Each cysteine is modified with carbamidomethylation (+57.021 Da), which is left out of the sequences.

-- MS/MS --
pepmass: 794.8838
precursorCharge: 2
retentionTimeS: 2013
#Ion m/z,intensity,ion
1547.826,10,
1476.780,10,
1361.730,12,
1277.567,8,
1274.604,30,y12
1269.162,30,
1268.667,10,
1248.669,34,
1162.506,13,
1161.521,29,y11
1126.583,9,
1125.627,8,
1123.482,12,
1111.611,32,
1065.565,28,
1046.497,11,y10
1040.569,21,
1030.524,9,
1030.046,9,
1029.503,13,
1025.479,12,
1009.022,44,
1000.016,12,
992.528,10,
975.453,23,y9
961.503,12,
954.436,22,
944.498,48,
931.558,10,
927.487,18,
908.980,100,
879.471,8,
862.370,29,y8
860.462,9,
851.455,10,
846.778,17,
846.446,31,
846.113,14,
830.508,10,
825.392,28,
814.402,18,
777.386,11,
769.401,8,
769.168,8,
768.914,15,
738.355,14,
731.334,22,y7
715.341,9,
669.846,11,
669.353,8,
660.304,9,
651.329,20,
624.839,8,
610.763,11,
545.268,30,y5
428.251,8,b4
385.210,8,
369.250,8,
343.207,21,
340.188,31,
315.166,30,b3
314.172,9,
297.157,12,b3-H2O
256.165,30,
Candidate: NSIIDALMADGPESR - confident, 99%
Modifications: none
Chemical formula: C65H109N19O25S
Error: -2.0 ppm
Share of listed intensity explained: 19%
Cleavages seen: 7 of 14
Species: Myxococcus xanthus
Observed mass: 1587.753 Da
Order taken from the database: N1-I3, A9-D10, G11-R15
Another precursor seems to contribute: AAILEAPTAADIHALIVQEDARP/3 at m/z 795.76, with b3 256.165, y3 343.207, b4 369.250, y6 715.341, y7 814.402, y8 927.487, y9 1040.569, y10 1111.611, y11 1248.669, y13 1476.780, y14 1547.826

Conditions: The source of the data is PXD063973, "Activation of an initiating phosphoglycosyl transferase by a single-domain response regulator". The sample originates from Myxococcus xanthus DK 1622. Sample details: strain: DK1622 background; material: cells. Peptides were produced with trypsin as the protease. Run on Orbitrap Exploris 480, fragmented with HCD.